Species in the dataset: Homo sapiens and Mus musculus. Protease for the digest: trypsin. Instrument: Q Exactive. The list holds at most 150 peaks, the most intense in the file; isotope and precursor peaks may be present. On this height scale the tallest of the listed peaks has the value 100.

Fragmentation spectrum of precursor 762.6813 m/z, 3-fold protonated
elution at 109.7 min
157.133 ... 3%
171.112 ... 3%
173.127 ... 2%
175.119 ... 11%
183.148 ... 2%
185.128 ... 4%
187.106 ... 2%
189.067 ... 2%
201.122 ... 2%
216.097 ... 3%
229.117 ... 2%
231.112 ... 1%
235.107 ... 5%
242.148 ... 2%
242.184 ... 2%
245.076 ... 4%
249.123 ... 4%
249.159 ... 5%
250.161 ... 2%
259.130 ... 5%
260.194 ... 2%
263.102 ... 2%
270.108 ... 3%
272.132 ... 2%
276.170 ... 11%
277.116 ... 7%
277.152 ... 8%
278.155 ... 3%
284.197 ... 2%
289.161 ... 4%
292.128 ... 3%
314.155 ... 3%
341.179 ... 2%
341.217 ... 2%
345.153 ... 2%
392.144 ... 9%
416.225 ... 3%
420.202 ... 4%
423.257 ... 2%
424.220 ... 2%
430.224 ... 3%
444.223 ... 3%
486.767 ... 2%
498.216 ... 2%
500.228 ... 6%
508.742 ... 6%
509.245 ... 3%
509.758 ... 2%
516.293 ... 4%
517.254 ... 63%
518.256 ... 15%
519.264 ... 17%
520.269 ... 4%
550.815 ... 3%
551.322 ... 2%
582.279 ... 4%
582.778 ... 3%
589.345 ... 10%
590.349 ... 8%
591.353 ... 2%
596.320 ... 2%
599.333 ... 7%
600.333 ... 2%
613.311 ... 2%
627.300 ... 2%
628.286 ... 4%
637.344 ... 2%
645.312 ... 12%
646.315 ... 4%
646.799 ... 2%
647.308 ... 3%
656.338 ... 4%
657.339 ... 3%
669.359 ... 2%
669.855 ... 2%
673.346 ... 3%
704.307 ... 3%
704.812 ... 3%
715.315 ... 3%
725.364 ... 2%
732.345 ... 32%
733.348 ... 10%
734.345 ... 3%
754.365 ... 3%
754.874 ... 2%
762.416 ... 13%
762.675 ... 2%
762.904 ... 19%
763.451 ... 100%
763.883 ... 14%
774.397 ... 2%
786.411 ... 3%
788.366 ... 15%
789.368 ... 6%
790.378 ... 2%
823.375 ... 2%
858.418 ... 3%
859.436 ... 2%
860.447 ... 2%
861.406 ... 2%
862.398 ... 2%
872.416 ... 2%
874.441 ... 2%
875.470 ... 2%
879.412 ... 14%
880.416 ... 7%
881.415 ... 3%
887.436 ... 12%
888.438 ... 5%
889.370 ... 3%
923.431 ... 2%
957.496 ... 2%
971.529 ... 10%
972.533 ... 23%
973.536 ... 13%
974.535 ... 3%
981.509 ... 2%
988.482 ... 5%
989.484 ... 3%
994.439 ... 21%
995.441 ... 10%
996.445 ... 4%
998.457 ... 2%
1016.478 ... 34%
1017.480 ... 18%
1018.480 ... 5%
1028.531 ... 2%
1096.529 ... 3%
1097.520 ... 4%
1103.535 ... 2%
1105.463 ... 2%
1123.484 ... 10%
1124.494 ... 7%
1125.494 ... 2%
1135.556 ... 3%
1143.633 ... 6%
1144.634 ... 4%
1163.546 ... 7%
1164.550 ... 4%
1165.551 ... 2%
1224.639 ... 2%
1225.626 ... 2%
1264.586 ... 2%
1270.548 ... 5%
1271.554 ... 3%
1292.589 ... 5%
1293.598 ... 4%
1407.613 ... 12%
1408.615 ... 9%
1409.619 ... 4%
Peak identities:
y1 +R: 175.119
y2 +N: 289.161
y3 +M: 420.202
y4 +P: 517.254
y4++: 259.130
y5 +Q: 645.312
y6 +S: 732.345
y7 +F: 879.412
y8 +D: 994.439
y9 +E: 1123.484
y10 +F: 1270.548
b3 +SGF: 292.128
b5 +AR: 519.264
b7 +PG: 673.346
b8 +D: 788.366
b9 +V: 887.436
b9++: 444.223
b10 +E: 1016.478
b10++: 508.742
b11 +F: 1163.546
b11++: 582.279
b12 +E: 1292.589
b12++: 646.799
b13 +D: 1407.613
b13++: 704.307
y2-NH3: 272.132
y4-NH3: 500.228
y5-NH3: 628.286
y6-NH3: 715.315
y7-H2O: 861.406
y9-H2O: 1105.463
b4-H2O: 345.153
a9: 859.436
a10: 988.482
a11: 1135.556
a12: 1264.586
parent+++: 762.675
int(VE-CO): 201.122
int(SQ): 216.097
int(VE): 229.117
int(FS): 235.107
int(ED): 245.076
int(EF-CO): 249.123
int(DF): 263.102
int(PGD): 270.108
int(EF): 277.116
int(FED): 392.144
int(PGDVE): 498.216
b10++ isotope: 509.245
y4 isotope: 518.256
b5 isotope: 520.269
b11++ isotope: 582.778
y5 isotope: 646.315
b13++ isotope: 704.812
y6 isotope: 733.348
y6 2nd isotope: 734.345
b8 isotope: 789.368
b8 2nd isotope: 790.378
y7 isotope: 880.416
y7 2nd isotope: 881.415
b9 isotope: 888.438
a10 isotope: 989.484
y8 isotope: 995.441
y8 2nd isotope: 996.445
b10 isotope: 1017.480
b10 2nd isotope: 1018.480
y9 isotope: 1124.494
y9 2nd isotope: 1125.494
b11 isotope: 1164.550
b11 2nd isotope: 1165.551
y10 isotope: 1271.554
b12 isotope: 1293.598
b13 isotope: 1408.615
b13 2nd isotope: 1409.619
Best match: SGFARPGDVEFEDFSQPMNR
Conf.: firm
Modified residues: none; Calculated monoisotopic mass: 2285.0171 Da; Precursor mass error: +2.2 ppm; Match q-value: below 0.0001; Organism: Homo sapiens; Observed mass: 2285.022 Da